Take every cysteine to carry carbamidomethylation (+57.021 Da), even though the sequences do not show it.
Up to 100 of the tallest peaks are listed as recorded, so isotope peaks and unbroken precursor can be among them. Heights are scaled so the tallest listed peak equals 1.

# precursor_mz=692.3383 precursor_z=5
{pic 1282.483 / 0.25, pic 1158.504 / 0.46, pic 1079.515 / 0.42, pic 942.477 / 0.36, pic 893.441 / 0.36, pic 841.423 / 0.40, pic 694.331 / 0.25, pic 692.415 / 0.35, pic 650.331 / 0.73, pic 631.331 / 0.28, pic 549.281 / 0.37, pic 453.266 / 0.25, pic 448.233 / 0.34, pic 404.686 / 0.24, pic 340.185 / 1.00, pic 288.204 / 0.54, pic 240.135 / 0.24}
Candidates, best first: {"YPIEHGIITNWDDMEKIWHHTFYNELR": "60%"}
Observed mass: 3456.655 Da
Identified fragments:
ion	m/z
y2	288.204
y6	841.423
y7	942.477
y8	1079.515
int PIE	340.185

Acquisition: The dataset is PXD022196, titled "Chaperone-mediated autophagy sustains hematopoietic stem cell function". The sample derives from Mus musculus. Experimental condition: material: LSK cells (Lin- Sca-1+ c-Kit+ hematopoietic stem and progenitor cells); method: GeLC-MS/MS, Q Exactive HF, positive ion mode; fraction: gel band 04. Protease for the digest: trypsin.